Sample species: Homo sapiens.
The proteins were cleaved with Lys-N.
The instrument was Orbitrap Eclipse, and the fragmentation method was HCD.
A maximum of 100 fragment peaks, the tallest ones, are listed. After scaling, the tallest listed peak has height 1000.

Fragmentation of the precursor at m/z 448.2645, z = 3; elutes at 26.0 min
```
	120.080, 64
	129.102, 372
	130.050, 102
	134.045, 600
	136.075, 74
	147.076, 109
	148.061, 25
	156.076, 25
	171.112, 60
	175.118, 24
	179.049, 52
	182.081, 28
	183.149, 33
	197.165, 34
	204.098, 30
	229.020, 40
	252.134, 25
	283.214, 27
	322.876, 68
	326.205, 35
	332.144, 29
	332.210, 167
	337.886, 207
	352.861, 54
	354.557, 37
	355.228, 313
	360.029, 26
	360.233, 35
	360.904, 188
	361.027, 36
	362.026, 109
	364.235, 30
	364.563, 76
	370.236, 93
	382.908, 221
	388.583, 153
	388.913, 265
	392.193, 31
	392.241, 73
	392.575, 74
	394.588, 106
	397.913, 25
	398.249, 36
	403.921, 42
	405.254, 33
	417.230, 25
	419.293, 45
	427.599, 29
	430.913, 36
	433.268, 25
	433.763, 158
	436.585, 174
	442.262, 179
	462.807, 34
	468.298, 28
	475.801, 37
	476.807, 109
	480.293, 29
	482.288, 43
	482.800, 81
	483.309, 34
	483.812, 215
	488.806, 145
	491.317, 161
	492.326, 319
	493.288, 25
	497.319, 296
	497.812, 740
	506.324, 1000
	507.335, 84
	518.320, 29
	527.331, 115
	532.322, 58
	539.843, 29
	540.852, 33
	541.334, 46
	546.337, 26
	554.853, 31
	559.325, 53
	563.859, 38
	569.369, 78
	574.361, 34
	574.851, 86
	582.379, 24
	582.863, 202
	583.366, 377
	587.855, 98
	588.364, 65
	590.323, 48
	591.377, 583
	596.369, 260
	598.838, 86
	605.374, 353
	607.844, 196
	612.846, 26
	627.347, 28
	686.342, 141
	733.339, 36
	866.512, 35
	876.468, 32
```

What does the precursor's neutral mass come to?
With 1.00728 as the proton mass, (m/z − 1.00728) × 3 = 1341.772 Da.

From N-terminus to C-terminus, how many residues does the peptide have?
The peptide has 12 residues.

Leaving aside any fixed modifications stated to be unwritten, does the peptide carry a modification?
Nope.

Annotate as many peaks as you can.
y1: 134.045
y3: 332.144
y7: 733.339
y11²⁺: 607.844
b7²⁺: 419.293
b8²⁺: 462.807
b9²⁺: 506.324
b10²⁺: 554.853
b11²⁺: 605.374
y11-H2O²⁺: 598.838
b9-H2O²⁺: 497.319
b9-NH3²⁺: 497.812
b10-NH3²⁺: 546.337
b11-H2O²⁺: 596.369
prec-H2O³⁺: 442.262

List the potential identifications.
KLRVLARSSPTD
Confidence: 99%